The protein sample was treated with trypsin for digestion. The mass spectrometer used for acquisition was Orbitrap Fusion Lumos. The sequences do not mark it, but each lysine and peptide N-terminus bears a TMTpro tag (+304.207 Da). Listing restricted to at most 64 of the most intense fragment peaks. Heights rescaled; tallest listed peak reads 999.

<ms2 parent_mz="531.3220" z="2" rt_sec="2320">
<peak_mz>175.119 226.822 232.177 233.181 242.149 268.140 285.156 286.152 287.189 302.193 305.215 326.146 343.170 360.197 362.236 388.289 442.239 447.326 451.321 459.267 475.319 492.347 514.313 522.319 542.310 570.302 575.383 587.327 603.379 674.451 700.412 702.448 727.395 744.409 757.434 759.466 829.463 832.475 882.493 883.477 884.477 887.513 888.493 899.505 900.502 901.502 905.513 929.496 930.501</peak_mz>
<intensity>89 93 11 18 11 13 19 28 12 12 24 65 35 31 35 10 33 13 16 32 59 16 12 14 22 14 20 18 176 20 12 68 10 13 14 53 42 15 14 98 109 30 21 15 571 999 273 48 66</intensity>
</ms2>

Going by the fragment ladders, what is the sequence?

With m/z 531.3220 and charge 2+, the precursor has a neutral mass of 1060.629 Da.

y series, read from the C-terminus, starting from water plus a proton (19.018):
y1 175.119: +156.101 = R
y3 360.197: +185.078 = maybe A + N, or G + Q; order not shown
y4 459.267: +99.070 = V
y5 587.327: +128.060 = Q
y6 700.412: +113.085 = L/I
From the final y ion to the full peptide (MH+): 361.22 = G with the terminal +304.21

b series from the N-terminal end, starting value H+ (1.007):
b1 362.236: +361.229 = G with the terminal +304.21
b2 475.319: +113.083 = L/I
b3 603.379: +128.060 = Q
b4 702.448: +99.069 = V
b5 759.466: +57.018 = G
(MH+ - H2O) less the final b ion: 284.16 = maybe Q + R; order not shown

The complement of y 175.119 lies 128.06 from b 759.466: Q

We match the spectrum to GLQVGQR, calculated mass 1060.631 Da. The steps do not tell L from I, so the letters chosen there are not shown by the ladders.

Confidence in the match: confident, 99%
Peak labels:
ion	m/z
y1	175.119
QVG internal	285.156
y2-NH3	286.152
whole tag	305.215
y3-NH3	343.170
y3	360.197
b1	362.236
y4-NH3	442.239
a2	447.326
y4	459.267
b2	475.319
precursor-H2O(2+)	522.319
y5-NH3	570.302
a3	575.383
y5	587.327
b3	603.379
a4	674.451
y6	700.412
b4	702.448
b5	759.466